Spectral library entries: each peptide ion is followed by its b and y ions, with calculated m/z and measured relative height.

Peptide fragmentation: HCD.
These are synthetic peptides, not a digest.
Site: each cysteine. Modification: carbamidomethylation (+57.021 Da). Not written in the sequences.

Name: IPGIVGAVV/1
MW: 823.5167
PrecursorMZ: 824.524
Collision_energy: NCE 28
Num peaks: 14
211.144 9 b2
217.155 9 y2
268.166 61 b3
288.192 2 y3
345.213 3 y4
381.250 62 b4
444.282 26 y5
480.318 86 b5
537.340 24 b6
557.366 3 y6
608.377 100 b7
614.387 4 y7
707.445 84 b8
711.440 70 y8

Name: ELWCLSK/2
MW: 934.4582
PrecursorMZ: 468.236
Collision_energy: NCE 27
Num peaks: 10
147.113 12 y1
234.145 38 y2
243.134 8 b2
347.173 39 y5++
347.229 34 y3
403.715 4 y6++
507.260 91 y4
589.244 1 b4
693.339 100 y5
806.423 4 y6

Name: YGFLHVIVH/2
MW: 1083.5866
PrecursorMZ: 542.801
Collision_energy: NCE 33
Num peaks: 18
156.077 100 y1
221.092 16 b2
255.145 18 y2
302.682 15 y5++
359.224 10 y6++
368.160 20 b3
368.229 13 y3
432.758 12 y7++
461.269 26 y8++
467.298 15 y4
481.245 1 b4
604.357 28 y5
618.303 14 b5
717.372 15 b6
830.456 14 b7
864.509 3 y7
921.531 6 y8
929.524 10 b8

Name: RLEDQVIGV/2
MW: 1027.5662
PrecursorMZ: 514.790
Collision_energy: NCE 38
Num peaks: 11
118.086 17 y1
175.108 33 y2
270.192 3 b2
288.192 5 y3
321.664 2 b5++
399.235 7 b3
514.262 58 b4
642.321 100 b5
741.389 71 b6
854.473 11 b7
911.495 7 b8

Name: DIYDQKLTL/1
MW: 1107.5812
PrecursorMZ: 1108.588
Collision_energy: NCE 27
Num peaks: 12
229.118 14 b2
392.182 11 b3
474.329 24 y4
507.209 19 b4
602.387 13 y5
635.267 26 b5
717.414 7 y6
763.362 17 b6
876.446 100 b7
880.477 6 y7
977.494 39 b8
993.562 3 y8

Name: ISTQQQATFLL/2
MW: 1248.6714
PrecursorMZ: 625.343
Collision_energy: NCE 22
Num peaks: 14
132.102 16 y1
201.123 5 b2
245.186 63 y2
392.254 11 y3
493.302 8 y4
558.288 7 b5
564.339 6 y5
686.347 8 b6
692.398 7 y6
757.384 9 b7
820.456 3 y7
858.432 22 b8
1005.500 100 b9
1118.584 10 b10

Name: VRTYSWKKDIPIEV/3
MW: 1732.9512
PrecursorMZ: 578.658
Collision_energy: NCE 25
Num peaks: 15
118.086 25 y1
247.129 12 y2
397.203 2 b6++
457.266 8 y4
520.288 12 b4
525.298 2 b8++
582.812 3 b9++
607.320 4 b5
639.354 27 b10++
687.880 10 b11++
744.422 100 b12++
793.399 5 b6
808.943 61 b13++
817.949 3 y13++
921.494 2 b7

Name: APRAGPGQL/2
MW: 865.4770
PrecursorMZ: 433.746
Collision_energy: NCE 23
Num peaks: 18
132.102 22 y1
169.097 3 b2
260.160 5 y2
275.658 6 b6++
304.169 12 b7++
325.198 6 b3
368.198 100 b8++
396.235 6 b4
398.227 14 y8++
414.235 6 y4
453.257 17 b5
471.256 2 y5
542.293 3 y6
550.310 3 b6
607.331 32 b7
698.394 5 y7
735.390 56 b8
795.447 2 y8

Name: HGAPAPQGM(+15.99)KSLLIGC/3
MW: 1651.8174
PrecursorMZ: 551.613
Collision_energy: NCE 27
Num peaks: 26
179.048 56 y1
195.088 10 b2
236.070 100 y2
266.125 20 b3
330.167 1 b7++
349.154 15 y3
358.677 2 b8++
363.178 2 b4
434.215 70 b5
462.238 1 y4
496.243 1 b10++
531.267 3 b6
539.759 4 b11++
596.301 11 b12++
610.312 6 y11++
652.843 24 b13++
659.326 14 b7
694.357 1 y13++
709.385 16 b14++
716.347 3 b8
737.895 3 b15++
758.387 3 y15++
790.449 1 y7
863.383 9 b9
991.478 3 b10
994.506 6 y9

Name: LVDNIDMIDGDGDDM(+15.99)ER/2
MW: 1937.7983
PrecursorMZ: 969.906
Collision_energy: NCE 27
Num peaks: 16
175.119 7 y1
213.160 24 b2
328.187 11 b3
442.230 34 b4
451.197 6 y3
555.314 33 b5
566.224 11 y4
670.341 19 b6
738.272 35 y6
910.321 62 y8
1025.348 95 y9
1138.432 59 y10
1269.472 33 y11
1384.499 100 y12
1497.583 19 y13
1726.653 8 y15

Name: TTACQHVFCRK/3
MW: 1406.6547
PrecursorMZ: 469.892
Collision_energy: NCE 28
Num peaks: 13
147.113 1 y1
203.103 12 b2
355.194 2 y5++
423.724 3 y6++
463.245 1 y3
487.753 3 y7++
567.768 21 y8++
603.287 100 y9++
610.313 11 y4
653.811 34 y10++
709.381 7 y5
846.440 5 y6
974.499 2 y7